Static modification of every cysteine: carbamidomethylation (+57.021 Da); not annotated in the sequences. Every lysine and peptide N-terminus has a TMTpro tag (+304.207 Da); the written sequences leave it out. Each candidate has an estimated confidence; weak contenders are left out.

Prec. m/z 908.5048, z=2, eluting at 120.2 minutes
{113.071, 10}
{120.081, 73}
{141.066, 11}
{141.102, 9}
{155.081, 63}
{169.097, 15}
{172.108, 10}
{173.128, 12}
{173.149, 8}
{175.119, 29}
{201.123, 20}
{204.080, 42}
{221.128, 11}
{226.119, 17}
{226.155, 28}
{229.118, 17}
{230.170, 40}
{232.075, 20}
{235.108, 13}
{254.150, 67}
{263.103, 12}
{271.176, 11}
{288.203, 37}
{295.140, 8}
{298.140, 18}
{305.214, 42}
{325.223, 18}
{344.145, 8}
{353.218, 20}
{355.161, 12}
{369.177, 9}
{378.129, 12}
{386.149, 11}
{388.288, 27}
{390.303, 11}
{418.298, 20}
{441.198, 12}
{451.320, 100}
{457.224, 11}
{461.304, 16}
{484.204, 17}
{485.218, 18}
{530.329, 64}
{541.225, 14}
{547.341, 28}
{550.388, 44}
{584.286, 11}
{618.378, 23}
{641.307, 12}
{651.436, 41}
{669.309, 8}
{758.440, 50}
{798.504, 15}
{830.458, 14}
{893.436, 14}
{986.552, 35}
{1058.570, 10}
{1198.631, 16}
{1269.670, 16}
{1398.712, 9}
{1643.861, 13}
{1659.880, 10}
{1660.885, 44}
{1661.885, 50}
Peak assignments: y1 = 175.119; y2 = 288.203; y4 = 530.329; y6 = 758.440; y8 = 986.552; y10 = 1198.631; y11 = 1269.670; y12 = 1398.712; b1 = 418.298; b2 = 547.341; b3 = 618.378; b5 = 830.458; b7 = 1058.570; y2-NH3 = 271.176; a1 = 390.303; int. EAP = 298.140; int. DID = 344.145; int. PDID = 441.198; int. PDIDLD = 669.309; intact tag = 305.214
Top candidate: LEAPDIDLDLELR, near certain, 99%
Theoretical neutral mass: 1814.9950 Da
Explained intensity: 31%
Bond coverage: 8 of 12
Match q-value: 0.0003
Source protein: Titin (TTN, Q8WZ42)
Residues: 23864-23876
Measured neutral mass: 1814.995 Da
Stretches of unproven order: P4-D5, I6-D7, L8-D9, L10-E11

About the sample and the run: Sample species: Homo sapiens. The proteins were cleaved with trypsin. Acquired on Orbitrap Exploris 480 with HCD.